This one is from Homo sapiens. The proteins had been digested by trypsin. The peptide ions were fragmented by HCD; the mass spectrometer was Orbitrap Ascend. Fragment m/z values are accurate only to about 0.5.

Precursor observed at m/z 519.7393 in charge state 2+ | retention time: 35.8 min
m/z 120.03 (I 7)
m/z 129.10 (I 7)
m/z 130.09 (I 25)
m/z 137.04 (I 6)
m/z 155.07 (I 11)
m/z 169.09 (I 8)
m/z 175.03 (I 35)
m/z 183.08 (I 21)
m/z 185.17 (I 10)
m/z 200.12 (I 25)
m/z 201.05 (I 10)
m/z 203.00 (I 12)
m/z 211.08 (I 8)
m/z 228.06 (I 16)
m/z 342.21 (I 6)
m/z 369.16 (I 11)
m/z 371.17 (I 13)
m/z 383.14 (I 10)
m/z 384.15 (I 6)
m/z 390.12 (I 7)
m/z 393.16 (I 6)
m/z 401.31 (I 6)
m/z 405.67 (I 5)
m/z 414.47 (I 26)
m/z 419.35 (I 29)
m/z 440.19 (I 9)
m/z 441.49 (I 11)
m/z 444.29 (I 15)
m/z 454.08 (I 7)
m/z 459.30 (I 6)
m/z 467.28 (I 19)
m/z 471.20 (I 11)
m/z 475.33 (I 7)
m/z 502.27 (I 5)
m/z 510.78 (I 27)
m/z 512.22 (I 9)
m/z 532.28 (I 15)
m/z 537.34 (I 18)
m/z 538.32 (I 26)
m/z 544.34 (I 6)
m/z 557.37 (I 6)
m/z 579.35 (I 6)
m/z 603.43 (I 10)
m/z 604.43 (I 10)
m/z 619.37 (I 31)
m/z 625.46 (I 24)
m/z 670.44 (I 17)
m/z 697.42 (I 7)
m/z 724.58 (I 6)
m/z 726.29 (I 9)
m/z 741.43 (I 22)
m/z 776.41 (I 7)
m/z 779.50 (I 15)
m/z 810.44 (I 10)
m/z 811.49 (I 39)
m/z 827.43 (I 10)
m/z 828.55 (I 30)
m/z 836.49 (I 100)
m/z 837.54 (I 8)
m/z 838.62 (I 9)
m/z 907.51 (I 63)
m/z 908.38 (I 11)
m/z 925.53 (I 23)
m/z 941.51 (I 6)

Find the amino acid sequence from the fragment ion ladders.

In neutral form, the 2+ precursor at m/z 519.7393 has a mass of 1037.464 Da.

y series, read from the C-terminus, beginning at water plus a proton (19.018):
y? 419.35: +400.33 = a gap, not read here
y? 532.28: +112.93 = L/I
y? 619.37: +87.09 = S
y? 779.50: +160.13 = C(+57.02)
y? 836.49: +56.99 = G
y? 907.51: +71.02 = A
Remaining mass between the last y ion and MH+: 130.96 = M

So far the sequence reads MAGC[Carbamidomethyl]SL<400.33>, with masses in place of the unread parts. I and L are not distinguished.

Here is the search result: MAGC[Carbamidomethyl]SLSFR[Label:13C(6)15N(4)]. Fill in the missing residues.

The gap of 400.33 is SFR[Label:13C(6)15N(4)], calculated 400.210.
Whole peptide: calculated 1037.466 Da, measured 1037.464.

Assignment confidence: almost certain, 99%
Peak assignments: immonium F (120.03) | a2 (175.03) | y1 or b2-H2O (185.17) | y3-H2O (401.31) | y3 (419.35) | parent-H2O^2 (510.78) | y4 (532.28) | y5 (619.37) | y6 (779.50) | y7 (836.49) | y7 M+1 (837.54) | y8 (907.51) | y8 M+1 (908.38)